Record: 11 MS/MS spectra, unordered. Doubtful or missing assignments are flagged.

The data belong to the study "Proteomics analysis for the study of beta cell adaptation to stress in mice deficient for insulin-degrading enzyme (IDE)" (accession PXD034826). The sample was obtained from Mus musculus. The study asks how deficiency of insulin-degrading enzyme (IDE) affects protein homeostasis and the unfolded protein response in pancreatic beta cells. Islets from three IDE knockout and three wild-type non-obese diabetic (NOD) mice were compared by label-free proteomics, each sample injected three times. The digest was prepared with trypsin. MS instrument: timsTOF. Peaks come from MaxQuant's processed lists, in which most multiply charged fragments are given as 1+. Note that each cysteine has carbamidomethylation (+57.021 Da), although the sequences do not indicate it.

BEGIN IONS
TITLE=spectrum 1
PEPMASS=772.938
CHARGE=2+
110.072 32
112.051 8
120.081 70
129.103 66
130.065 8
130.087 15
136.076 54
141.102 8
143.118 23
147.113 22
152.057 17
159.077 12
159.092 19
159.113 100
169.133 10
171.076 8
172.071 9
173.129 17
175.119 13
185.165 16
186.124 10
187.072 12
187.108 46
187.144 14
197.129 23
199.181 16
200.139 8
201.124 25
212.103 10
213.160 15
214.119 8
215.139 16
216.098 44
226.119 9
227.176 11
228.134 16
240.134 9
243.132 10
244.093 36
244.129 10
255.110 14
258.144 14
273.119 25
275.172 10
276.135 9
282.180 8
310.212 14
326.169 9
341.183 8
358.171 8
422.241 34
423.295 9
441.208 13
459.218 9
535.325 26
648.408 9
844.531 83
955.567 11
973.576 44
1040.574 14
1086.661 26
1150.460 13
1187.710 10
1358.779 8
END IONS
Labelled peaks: 147.113 y1, 275.172 y2, 422.241 y3, 535.325 y4, 648.408 y5, 844.531 y7, 973.576 y8, 1086.661 y9, 1187.710 y10, 1358.779 y12, 187.108 b2, 244.129 b3, 358.171 b4, 459.218 b5, 129.103 y1-H2O, 130.087 y1-NH3, 258.144 y2-NH3, 955.567 y8-H2O, 226.119 b3-H2O, 441.208 b5-H2O, 159.113 a2, 169.133 PV-CO internal, 172.071 GN internal, 185.165 VI-CO internal, 187.144 TI-CO internal, 197.129 PV internal, 199.181 IL-CO internal, 213.160 VI internal, 215.139 TI internal, 216.098 NT internal, 227.176 IL internal, 243.132 IE internal, 255.110 GNT-H2O internal, 273.119 GNT internal, 276.135 FQ internal, 310.212 PVI internal, 326.169 EPV internal, 423.295 PVIL internal, 120.081 immonium F
Hits:
1. SVGNTIEPVILFQK, 99%
Calculated mass: 1543.8610 Da
Cleavages seen: 11 of 13
Species: Mus musculus

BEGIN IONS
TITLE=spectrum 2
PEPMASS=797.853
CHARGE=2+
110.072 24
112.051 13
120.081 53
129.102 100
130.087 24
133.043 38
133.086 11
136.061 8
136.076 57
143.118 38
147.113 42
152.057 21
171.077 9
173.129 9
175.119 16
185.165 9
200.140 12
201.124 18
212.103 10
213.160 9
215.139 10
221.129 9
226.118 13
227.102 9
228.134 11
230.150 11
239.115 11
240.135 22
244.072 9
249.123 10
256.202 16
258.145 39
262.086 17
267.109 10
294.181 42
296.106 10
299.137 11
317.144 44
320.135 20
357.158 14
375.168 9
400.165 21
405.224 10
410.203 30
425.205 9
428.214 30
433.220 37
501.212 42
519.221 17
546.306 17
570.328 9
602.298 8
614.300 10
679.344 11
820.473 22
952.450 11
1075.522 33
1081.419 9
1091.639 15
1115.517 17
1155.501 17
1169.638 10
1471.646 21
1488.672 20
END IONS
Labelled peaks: 147.113 y1, 679.344 y5, 952.450 y7, 1115.517 y8, 130.087 y1-NH3, 258.145 y2-H2O, 129.102 a2, 120.081 immonium F, 133.043 immonium C(cam), 136.076 immonium Y
Hits:
1. VGCYYCLFQQEK, 90%
Calculated mass: 1593.6956 Da
Cleavages seen: 4 of 11

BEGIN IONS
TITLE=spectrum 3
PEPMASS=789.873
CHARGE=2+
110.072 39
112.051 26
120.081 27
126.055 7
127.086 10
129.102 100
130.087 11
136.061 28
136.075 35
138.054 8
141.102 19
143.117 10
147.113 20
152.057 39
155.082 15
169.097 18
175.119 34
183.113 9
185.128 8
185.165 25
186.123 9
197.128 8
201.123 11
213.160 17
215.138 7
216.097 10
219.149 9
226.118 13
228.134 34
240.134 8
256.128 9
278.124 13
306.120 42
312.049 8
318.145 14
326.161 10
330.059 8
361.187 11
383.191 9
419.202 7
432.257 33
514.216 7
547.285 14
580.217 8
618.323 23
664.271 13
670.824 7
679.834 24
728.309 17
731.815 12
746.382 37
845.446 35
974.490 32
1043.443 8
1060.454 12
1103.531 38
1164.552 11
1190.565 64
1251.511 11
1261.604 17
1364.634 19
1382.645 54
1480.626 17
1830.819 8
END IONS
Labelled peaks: 175.119 y1, 432.257 y4, 547.285 y5, 618.323 y6, 746.382 y7, 845.446 y8, 974.490 y9, 1103.531 y10, 1190.565 y11, 1261.604 y12, 679.834 y13 2+, 318.145 b3, 670.824 y13-H2O 2+, 226.118 GPA internal, 256.128 PAS internal, 514.216 PASEE internal, 136.075 immonium Y
Hits:
1. YGPASEEVQADSGIR, 99%
Calculated mass: 1577.7322 Da
Cleavages seen: 11 of 14
Species: Mus musculus

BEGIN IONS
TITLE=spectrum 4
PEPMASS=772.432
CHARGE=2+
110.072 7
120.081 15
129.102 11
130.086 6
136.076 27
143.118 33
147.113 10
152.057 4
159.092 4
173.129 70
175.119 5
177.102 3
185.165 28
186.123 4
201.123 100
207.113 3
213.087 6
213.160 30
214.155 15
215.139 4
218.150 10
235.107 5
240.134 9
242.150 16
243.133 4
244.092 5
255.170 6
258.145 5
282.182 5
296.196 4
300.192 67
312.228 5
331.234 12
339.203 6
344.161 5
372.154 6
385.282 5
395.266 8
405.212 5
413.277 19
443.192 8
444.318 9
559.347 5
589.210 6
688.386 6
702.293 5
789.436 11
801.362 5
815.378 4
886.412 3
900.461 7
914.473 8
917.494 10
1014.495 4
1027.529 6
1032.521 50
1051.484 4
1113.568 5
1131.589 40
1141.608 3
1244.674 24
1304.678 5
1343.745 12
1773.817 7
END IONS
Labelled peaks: 175.119 y1, 1032.521 y8, 1131.589 y9, 1244.674 y10, 300.192 b3, 413.277 b4, 1113.568 y9-H2O, 282.182 b3-H2O, 395.266 b4-H2O, 385.282 a4, 110.072 immonium H, 120.081 immonium F
Hits:
1. VVTLVEHPFVFTR, 65%
2. VTVLVEHPFVFTR, 25%
Two adjacent residues could be the other way round.

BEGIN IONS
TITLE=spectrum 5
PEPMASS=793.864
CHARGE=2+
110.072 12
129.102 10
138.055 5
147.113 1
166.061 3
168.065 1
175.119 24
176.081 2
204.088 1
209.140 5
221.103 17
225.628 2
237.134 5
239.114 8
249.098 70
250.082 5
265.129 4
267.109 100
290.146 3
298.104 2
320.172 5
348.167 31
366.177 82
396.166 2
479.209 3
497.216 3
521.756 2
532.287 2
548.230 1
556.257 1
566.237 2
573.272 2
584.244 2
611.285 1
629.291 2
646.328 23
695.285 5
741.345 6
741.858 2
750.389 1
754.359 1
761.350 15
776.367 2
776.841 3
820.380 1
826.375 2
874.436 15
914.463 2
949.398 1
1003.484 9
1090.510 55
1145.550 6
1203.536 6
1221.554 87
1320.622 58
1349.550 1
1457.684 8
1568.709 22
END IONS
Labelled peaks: 175.119 y1, 290.146 y2, 532.287 y4, 646.328 y5, 761.350 y6, 874.436 y7, 1003.484 y8, 1090.510 y9, 1221.554 y10, 611.285 y10 2+, 1320.622 y11, 1457.684 y12, 267.109 b2, 366.177 b3, 497.216 b4, 584.244 b5, 826.375 b7, 1203.536 y10-H2O, 249.098 b2-H2O, 348.167 b3-H2O, 479.209 b4-H2O, 566.237 b5-H2O, 695.285 b6-H2O, 239.114 a2, 556.257 a5, 209.140 HV-CO internal, 237.134 HV internal, 110.072 immonium H
Hits:
1. EHVMSEIDNNKDR, 99%
Calculated mass: 1585.7155 Da
Cleavages seen: 11 of 12
Species: Mus musculus

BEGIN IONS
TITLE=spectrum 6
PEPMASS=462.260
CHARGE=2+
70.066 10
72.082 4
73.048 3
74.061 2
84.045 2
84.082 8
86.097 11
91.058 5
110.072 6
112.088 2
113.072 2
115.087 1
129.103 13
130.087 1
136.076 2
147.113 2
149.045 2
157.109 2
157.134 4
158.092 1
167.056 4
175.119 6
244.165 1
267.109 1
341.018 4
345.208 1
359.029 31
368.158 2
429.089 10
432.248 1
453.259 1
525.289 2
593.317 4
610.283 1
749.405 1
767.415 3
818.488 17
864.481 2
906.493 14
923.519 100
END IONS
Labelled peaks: 175.119 y1, 525.289 y5, 767.415 y7, 593.317 b5, 749.405 b7, 157.109 y1-H2O, 158.092 y1-NH3, 453.259 prec-H2O 2+, 923.519 prec, 72.082 immonium V, 84.045 immonium E-H2O, 86.097 immonium L/I, 110.072 immonium H, 112.088 immonium R-NH3
Hits:
1. RLEGHVGR, 90%
Calculated mass: 922.5097 Da
Cleavages seen: 4 of 7
Species: Mus musculus

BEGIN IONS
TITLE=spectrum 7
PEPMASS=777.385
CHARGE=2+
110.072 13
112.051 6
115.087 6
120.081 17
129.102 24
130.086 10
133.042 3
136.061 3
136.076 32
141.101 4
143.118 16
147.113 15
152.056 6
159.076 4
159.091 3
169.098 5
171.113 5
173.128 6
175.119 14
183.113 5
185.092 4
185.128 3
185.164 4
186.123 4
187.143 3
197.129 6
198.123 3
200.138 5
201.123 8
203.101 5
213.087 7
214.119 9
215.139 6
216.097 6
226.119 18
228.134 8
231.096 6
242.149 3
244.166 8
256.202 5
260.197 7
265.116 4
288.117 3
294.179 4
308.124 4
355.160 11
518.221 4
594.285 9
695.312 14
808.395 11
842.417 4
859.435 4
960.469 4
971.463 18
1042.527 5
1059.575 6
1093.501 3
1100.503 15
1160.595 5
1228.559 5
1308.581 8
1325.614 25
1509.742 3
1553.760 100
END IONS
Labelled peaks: 147.113 y1, 260.197 y2, 859.435 y7, 1059.575 y9, 1160.595 y10, 231.096 b2, 695.312 b6, 129.102 y1-H2O, 130.086 y1-NH3, 842.417 y7-NH3, 1042.527 y9-NH3, 213.087 b2-H2O, 203.101 a2, 1553.760 prec, 136.076 immonium Y
Hits:
1. ETYTSLQQEVDIK, 99%
Calculated mass: 1552.7621 Da
Cleavages seen: 6 of 12
Species: Mus musculus

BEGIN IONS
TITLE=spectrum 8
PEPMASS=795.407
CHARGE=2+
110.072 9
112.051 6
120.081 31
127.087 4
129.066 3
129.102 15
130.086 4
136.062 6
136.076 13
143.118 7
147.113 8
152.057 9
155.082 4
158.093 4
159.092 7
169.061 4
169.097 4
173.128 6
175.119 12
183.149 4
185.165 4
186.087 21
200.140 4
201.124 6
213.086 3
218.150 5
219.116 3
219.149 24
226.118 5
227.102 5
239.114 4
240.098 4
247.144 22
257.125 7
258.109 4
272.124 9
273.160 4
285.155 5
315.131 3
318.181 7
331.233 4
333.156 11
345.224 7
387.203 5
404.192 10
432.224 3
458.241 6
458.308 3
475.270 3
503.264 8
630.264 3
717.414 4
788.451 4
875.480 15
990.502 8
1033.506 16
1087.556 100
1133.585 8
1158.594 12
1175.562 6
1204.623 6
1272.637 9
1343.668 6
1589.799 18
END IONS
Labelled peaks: 175.119 y1, 345.224 y3, 458.308 y4, 717.414 y6, 788.451 y7, 875.480 y8, 990.502 y9, 1087.556 y10, 1158.594 y11, 1272.637 y12, 1343.668 y13, 247.144 b2, 318.181 b3, 432.224 b4, 503.264 b5, 158.093 y1-NH3, 219.149 a2, 475.270 a5, 169.097 AP internal, 186.087 AN internal, 213.086 PD internal, 257.125 ANA internal, 333.156 FAN internal, 404.192 FANA internal, 120.081 immonium F
Hits:
1. VFANAPDSACVIGLR, 99%
Calculated mass: 1588.8032 Da
Cleavages seen: 11 of 14
Species: Mus musculus

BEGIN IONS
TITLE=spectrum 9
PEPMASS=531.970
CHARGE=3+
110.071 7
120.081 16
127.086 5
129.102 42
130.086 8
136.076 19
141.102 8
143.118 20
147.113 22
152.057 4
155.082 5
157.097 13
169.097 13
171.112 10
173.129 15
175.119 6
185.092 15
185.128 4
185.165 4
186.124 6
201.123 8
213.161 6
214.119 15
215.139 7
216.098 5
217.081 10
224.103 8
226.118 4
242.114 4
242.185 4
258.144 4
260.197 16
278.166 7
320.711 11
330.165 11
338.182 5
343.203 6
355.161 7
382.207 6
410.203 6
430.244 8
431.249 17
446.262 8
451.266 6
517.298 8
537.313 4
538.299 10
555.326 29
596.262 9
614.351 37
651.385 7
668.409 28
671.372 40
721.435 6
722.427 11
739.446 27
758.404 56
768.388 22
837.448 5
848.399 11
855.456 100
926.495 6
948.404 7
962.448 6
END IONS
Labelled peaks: 147.113 y1, 260.197 y2, 446.262 y4, 517.298 y5, 614.351 y6, 671.372 y7, 758.404 y8, 855.456 y9, 926.495 y10, 242.185 b2, 555.326 b5, 278.166 b5 2+, 668.409 b6, 739.446 b7, 129.102 y1-H2O, 130.086 y1-NH3, 837.448 y9-H2O, 537.313 b5-H2O, 538.299 b5-NH3, 651.385 b6-NH3, 721.435 b7-H2O, 722.427 b7-NH3, 127.086 GP-CO internal, 141.102 AP-CO internal, 143.118 GI-CO internal, 155.082 GP internal, 157.097 PS-CO internal, 169.097 AP internal, 171.112 GI internal, 185.092 PS internal, 185.128 IA internal, 224.103 PSG-H2O internal, 226.118 GPA internal, 242.114 PSG internal, 355.161 PAGE internal, 410.203 PSGPA internal
Hits:
1. KLQQGIAPSGPAGELK, 99%
Calculated mass: 1592.8886 Da
Cleavages seen: 11 of 15
Species: Mus musculus

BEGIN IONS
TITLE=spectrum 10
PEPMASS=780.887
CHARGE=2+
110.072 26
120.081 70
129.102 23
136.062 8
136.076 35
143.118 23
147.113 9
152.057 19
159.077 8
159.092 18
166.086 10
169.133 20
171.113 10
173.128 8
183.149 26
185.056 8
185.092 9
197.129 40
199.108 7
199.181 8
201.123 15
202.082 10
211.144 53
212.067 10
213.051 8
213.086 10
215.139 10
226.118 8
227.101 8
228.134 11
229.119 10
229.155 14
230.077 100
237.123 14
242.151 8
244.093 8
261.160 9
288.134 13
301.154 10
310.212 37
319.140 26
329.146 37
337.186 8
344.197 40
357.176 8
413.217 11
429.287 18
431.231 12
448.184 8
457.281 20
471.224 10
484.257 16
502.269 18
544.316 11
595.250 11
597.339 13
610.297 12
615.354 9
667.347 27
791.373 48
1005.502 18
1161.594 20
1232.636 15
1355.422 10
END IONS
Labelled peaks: 147.113 y1, 261.160 y2, 1161.594 y10, 1232.636 y11, 329.146 b3, 471.224 b5, 129.102 y1-H2O, 301.154 a3, 136.076 immonium Y
Hits:
1. QEAAAQEPPSKYNK, 55%

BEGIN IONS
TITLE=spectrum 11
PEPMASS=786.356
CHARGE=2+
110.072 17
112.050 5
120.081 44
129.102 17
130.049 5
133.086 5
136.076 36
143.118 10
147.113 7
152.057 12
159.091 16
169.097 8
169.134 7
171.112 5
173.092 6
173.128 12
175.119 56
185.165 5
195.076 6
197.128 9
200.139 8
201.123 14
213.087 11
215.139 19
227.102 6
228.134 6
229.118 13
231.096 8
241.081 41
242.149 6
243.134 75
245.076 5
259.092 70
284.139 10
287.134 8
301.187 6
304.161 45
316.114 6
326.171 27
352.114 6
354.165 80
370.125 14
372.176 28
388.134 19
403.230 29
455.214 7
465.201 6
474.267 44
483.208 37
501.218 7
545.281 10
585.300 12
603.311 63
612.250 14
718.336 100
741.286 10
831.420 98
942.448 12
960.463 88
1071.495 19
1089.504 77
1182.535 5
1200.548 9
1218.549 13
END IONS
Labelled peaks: 175.119 y1, 304.161 y2, 403.230 y3, 474.267 y4, 603.311 y5, 718.336 y6, 831.420 y7, 960.463 y8, 1089.504 y9, 1218.549 y10, 241.081 b2, 354.165 b3, 483.208 b4, 612.250 b5, 741.286 b6, 287.134 y2-NH3, 585.300 y5-H2O, 942.448 y8-H2O, 1071.495 y9-H2O, 1200.548 y10-H2O, 465.201 b4-H2O, 213.087 a2, 326.171 a3, 455.214 a4, 143.118 AV-CO internal, 171.112 AV internal, 201.123 LD-CO internal, 215.139 EL-CO internal, 229.118 LD internal, 231.096 EE-CO internal, 243.134 EL internal, 245.076 DE internal, 259.092 EE internal, 316.114 DEA internal, 370.125 EEE-H2O internal, 372.176 ELE internal, 388.134 EEE internal, 501.218 ELEE internal
Hits:
1. [-17.0265]-QELEEELDEAVER, 99%
Calculated mass: 1570.6999 Da
Cleavages seen: 11 of 12
Species: Mus musculus